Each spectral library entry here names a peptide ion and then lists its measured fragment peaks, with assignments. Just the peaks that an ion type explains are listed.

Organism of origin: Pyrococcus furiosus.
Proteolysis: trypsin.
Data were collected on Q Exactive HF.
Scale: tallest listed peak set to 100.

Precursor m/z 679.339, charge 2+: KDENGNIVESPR
175.12	32	y1
255.15	30	y2-NH3
359.20	76	y3
587.31	100	y5
670.82	40	p-NH3^2
700.40	38	y6
871.47	51	y8
1114.53	45	y10
1229.55	59	y11
Certainty: 0.99